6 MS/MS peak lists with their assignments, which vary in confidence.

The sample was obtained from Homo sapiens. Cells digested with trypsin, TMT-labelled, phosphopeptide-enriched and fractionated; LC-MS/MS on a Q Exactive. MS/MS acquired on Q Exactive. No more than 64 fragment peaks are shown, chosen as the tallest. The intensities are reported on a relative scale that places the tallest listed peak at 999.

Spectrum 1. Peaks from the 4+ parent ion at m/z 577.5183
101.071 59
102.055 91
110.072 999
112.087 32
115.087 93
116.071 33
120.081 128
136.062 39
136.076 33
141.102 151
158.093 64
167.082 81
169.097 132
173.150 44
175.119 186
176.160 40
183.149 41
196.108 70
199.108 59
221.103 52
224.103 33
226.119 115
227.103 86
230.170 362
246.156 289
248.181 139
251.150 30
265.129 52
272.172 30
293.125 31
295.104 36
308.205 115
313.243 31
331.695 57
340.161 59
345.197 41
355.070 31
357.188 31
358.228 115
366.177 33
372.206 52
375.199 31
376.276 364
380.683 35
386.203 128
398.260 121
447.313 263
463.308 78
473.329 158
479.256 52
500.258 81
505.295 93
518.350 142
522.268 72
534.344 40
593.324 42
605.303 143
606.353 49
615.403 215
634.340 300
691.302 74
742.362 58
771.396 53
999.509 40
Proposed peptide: (+229.16)-QFEHLDPQNQHT(+79.97)FEAR at M+1 (95%)
Molecular formula: C95[13C]4H146N28[15N]O33P; Calculated monoisotopic mass: 2305.0480 Da; Matched intensity: 53%; Protein's organism: Homo sapiens; Neutral mass: 2306.044 Da (M+1 peak)
Assigned peaks:
y_1 +R: 175.119
y_2 +A: 246.156
y_3 +E: 375.199
y_4 +F: 522.268
b_1 +(+229.16)-Q: 358.228
b_2 +F: 505.295
b_3 +E: 634.340
b_4 +H: 771.396
b_4^2+: 386.203
b_6 +LD: 999.509
b_6^2+: 500.258
y_1-NH3: 158.093
y_3-H2O: 357.188
y_5-H3PO4: 605.303
y_6-H3PO4: 742.362
int. PQ: 226.119
int. HL: 251.150
int. PQN: 340.161
int. HLD: 366.177
immonium Q: 101.071
immonium E: 102.055
immonium H: 110.072
immonium R-NH3: 112.087
immonium F: 120.081
whole tag: 230.170

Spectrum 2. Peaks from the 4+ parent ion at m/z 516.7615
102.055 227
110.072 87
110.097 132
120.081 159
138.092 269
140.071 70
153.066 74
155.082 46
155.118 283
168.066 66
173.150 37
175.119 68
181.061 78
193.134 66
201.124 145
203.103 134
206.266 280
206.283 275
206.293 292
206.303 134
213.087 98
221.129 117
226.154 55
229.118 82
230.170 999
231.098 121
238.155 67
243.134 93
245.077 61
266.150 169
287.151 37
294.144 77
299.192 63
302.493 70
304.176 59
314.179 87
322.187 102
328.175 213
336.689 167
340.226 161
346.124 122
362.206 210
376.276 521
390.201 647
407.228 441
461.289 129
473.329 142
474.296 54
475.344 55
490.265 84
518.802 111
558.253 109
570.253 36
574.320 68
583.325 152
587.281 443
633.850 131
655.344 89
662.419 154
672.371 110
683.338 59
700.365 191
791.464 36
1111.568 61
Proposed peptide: (+229.16)-C(+57.02)QS(+79.97)LTEDLEFRK(+229.16) (99%)
Molecular formula: C80[13C]8H145N20[15N]2O30PS; Calculated monoisotopic mass: 2063.0164 Da; Matched intensity: 46%; Protein's organism: Homo sapiens; Neutral mass: 2063.017 Da
Assigned peaks:
y_1 +K(+229.16): 376.276
y_3^2+ +FR: 340.226
y_5^2+ +LE: 461.289
y_6^2+ +D: 518.802
y_7^2+ +E: 583.325
y_8^2+ +T: 633.850
b_1 +(+229.16)-C(+57.02): 390.201
y_3-NH3: 662.419
y_4-NH3: 791.464
y_7-H2O^2+: 574.320
b_3-H3PO4: 587.281
b_4-H3PO4: 700.365
a_1: 362.206
a_2: 490.265
int. TED: 346.124
immonium E: 102.055
immonium F: 120.081
whole tag: 230.170

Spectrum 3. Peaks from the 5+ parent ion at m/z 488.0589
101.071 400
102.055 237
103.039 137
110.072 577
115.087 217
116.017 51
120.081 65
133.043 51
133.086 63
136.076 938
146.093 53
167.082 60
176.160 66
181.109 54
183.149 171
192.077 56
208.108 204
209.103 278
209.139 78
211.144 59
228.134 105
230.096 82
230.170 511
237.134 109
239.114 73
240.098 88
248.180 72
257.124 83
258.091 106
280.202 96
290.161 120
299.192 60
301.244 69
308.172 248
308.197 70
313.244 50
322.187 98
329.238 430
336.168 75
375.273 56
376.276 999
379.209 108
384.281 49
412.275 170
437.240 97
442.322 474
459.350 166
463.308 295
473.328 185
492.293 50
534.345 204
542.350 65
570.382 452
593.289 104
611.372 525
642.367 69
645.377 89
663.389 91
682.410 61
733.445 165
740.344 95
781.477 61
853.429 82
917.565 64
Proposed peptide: no reliable match
Neutral mass: 2435.258 Da

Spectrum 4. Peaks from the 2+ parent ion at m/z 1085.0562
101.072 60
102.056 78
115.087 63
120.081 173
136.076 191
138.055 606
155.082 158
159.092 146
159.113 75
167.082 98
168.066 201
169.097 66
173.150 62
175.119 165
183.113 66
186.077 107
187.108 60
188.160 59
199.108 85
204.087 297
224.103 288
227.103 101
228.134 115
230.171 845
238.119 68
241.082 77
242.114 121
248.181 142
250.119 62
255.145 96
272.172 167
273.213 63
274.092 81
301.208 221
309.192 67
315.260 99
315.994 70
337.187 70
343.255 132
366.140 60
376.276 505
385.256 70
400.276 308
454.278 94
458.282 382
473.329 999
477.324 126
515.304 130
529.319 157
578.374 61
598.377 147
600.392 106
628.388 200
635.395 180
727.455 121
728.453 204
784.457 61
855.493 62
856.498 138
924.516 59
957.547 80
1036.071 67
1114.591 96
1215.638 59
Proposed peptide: (+229.16)-LDGLVETPTGYIES(+79.97)LPR (95%)
Molecular formula: C91[13C]4H155N21[15N]O33P; Calculated monoisotopic mass: 2168.0969 Da; Matched intensity: 33%; Protein's organism: Homo sapiens; Neutral mass: 2168.098 Da
Assigned peaks:
y_1 +R: 175.119
y_2 +P: 272.172
y_3 +L: 385.256
b_1 +(+229.16)-L: 343.255
b_2 +D: 458.282
b_3 +G: 515.304
b_4 +L: 628.388
b_5 +V: 727.455
b_6 +E: 856.498
b_7 +T: 957.547
y_2-NH3: 255.145
y_4-H3PO4: 454.278
y_10-H3PO4: 1114.591
y_11-H3PO4: 1215.638
a_1: 315.260
a_4: 600.392
prec-H3PO4^2+: 1036.071
immonium E: 102.056
immonium Y: 136.076
whole tag: 230.171

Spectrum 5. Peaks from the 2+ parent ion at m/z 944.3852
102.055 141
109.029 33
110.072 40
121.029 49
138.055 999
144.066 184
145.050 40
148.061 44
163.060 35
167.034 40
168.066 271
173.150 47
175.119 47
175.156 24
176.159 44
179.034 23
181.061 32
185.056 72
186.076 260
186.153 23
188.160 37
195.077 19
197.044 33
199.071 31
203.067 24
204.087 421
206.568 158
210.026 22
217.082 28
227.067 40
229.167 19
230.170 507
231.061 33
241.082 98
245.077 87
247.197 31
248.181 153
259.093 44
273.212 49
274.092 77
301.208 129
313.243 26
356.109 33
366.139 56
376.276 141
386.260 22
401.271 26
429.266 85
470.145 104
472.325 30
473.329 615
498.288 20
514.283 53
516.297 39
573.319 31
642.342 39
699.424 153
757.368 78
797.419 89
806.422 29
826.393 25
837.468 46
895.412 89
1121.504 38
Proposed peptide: (+229.16)-AQSGS(+79.97)DS(+79.97)S(+79.97)PEPK(+229.16) (98%)
Molecular formula: C63[13C]8H119N16[15N]2O35P3; Calculated monoisotopic mass: 1886.7507 Da; Matched intensity: 32%; Protein's organism: Homo sapiens; Neutral mass: 1886.756 Da
Assigned peaks:
y_1 +K(+229.16): 376.276
y_2 +P: 473.329
y_4 +PE: 699.424
b_1 +(+229.16)-A: 301.208
b_2 +Q: 429.266
b_3 +S: 516.297
b_4 +G: 573.319
b_3-H2O: 498.288
b_5-H3PO4: 642.342
b_6-H3PO4: 757.368
a_1: 273.212
a_2: 401.271
immonium E: 102.055
whole tag: 230.170

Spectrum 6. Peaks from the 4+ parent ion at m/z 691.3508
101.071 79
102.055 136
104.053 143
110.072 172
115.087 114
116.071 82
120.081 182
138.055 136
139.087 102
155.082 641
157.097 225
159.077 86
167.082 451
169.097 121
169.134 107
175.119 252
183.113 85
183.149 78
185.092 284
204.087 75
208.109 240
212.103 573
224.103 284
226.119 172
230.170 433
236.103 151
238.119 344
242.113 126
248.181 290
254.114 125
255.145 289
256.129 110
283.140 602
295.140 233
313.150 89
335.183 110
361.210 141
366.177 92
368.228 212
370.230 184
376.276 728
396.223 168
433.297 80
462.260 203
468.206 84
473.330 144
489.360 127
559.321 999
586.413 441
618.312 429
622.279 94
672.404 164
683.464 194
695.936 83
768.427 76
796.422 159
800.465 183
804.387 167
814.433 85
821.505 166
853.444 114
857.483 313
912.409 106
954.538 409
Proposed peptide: not identified
Neutral mass: 2761.374 Da